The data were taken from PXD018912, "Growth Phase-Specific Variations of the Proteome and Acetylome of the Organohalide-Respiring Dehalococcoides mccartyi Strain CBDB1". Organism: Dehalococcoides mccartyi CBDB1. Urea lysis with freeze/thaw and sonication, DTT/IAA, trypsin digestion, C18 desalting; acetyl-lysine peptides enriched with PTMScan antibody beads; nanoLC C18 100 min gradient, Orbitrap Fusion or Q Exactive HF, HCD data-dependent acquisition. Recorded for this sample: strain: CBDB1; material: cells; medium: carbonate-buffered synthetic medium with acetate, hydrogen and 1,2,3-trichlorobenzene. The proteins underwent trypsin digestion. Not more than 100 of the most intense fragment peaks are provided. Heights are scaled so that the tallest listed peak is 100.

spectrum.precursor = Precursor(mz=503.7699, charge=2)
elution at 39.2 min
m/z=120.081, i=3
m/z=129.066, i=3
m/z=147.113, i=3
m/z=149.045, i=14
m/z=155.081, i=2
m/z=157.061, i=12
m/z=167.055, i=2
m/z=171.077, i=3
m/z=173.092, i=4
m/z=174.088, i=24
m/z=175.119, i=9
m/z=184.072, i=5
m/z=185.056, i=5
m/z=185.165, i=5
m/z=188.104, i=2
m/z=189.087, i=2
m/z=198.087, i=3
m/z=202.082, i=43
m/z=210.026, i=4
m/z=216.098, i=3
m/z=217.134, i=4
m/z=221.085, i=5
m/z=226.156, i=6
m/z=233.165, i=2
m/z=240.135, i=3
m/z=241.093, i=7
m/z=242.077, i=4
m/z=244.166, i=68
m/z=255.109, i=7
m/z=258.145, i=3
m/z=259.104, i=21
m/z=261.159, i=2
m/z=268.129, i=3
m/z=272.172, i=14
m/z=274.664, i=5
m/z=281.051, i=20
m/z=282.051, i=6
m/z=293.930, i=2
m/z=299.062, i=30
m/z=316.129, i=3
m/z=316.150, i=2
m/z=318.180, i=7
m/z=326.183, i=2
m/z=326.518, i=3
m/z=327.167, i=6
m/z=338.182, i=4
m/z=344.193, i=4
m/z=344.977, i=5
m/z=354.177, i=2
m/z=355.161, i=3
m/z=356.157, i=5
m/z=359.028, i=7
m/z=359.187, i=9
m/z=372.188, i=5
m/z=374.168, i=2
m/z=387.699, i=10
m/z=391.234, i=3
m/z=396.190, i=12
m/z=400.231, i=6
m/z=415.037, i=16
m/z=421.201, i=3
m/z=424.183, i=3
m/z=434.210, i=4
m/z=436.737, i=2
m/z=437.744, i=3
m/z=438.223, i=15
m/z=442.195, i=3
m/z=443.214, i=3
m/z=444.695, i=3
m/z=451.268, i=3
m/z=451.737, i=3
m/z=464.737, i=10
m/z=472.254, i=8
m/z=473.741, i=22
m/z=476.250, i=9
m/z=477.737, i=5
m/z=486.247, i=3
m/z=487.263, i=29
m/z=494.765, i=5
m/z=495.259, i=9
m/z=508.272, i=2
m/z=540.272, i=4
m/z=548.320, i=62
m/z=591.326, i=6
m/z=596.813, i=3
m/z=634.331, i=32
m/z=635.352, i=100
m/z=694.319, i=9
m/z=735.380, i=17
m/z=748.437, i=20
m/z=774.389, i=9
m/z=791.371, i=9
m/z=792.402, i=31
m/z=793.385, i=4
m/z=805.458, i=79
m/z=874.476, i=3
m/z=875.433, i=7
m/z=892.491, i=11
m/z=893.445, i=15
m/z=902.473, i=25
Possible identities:
  NSGLSPIYR | confident
Precursor error: +0.9 ppm
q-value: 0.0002
Protein's organism: Dehalococcoides mccartyi
Order not shown by the fragments: none
Fragment annotation: {"a2+": 174.09, "y1+": 175.12, "b2-H2O+": 184.07, "b2-NH3+": 185.06, "b2+": 202.08, "internal SGL-H2O": 240.14, "b3-H2O+": 241.09, "b3-NH3+": 242.08, "internal SGL": 258.15, "b3+": 259.10, "y4++": 274.66, "y5++": 318.18, "y2+": 338.18, "a4+": 344.19, "b4-H2O+": 354.18, "b4-NH3+": 355.16, "b4+": 372.19, "y8-H2O++": 437.74, "b5-NH3+": 442.20, "y3+": 451.27, "p-H2O++": 494.77, "p-NH3++": 495.26, "y4+": 548.32, "y5+": 635.35, "y6+": 748.44, "y7+": 805.46, "y8-H2O+": 874.48, "y8+": 892.49}